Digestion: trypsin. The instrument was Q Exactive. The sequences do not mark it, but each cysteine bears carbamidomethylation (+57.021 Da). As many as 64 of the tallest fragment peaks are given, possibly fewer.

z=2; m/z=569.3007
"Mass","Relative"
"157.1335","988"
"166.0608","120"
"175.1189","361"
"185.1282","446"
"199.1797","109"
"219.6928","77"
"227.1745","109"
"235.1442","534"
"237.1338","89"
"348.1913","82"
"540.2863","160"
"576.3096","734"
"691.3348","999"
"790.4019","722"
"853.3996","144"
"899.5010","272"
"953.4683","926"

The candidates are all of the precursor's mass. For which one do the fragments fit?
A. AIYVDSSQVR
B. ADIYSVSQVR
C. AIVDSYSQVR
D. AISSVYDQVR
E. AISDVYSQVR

Option A. b and y ions matched: 7 for A, 1 for B, 3 for C, 3 for D and 3 for E.

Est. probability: 99%
Peak labels: y1 = 175.1189, y5 = 576.3096, y6 = 691.3348, y7 = 790.4019, y8 = 953.4683, b2 = 185.1282, b3 = 348.1913, a2 = 157.1335